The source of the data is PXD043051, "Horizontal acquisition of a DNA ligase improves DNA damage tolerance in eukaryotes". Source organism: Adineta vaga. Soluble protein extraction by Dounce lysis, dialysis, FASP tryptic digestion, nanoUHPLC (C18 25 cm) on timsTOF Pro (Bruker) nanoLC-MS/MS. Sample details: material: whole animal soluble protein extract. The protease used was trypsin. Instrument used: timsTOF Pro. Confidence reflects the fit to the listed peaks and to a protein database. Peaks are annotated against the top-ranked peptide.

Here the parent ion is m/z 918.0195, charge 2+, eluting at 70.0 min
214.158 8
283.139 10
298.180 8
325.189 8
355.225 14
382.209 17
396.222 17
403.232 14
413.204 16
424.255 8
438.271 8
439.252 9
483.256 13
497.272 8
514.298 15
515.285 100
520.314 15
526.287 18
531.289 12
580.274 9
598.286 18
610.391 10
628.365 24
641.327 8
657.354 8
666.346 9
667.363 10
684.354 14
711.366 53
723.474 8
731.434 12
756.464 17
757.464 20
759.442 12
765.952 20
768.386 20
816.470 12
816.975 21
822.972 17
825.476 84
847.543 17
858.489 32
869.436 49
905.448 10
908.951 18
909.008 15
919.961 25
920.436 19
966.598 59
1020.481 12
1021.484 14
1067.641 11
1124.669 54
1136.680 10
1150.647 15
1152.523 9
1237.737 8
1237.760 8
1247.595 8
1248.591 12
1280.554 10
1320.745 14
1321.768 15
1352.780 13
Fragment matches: 515.29 [y6]; 825.48 [y17^2]; 966.60 [y10]; 1124.67 [y12]; 711.37 [b7]; 869.44 [b9]; 858.49 [b18^2]; 628.37 [y7]; 816.98 [y17-NH3^2]; 768.39 [b8]; 526.29 [int(PVTDI)]; 598.29 [b6]; 756.46 [y8]; 822.97 [b17^2]; 382.21 [b4]; 396.22 [int(PVGAA)]; 413.20 [int(PVTD)]; 909.01 [p-H2O^2]; 1320.75 [b13]; 1352.78 [y14]; 483.26 [b5]; 816.47 [y17-H2O^2]; 1067.64 [y11]; 283.14 [b3]; 580.27 [b6-H2O]; 325.19 [int(QPV)]; 1237.76 [y13]; 497.27 [y6-H2O]
First choice: GQPVTDIGTPIKIPVGAAT
Est. probability: 99%
Other candidates: none
Modified residues: none
Molecular formula: C82H139N21O26
Precursor mass error: +2.4 ppm
Share of listed intensity explained: 63%
Bond coverage: 13 of 18
Specificity: one end was not made by the enzyme
Order not shown by the fragments: G1-Q2, P10-I11, P14-A17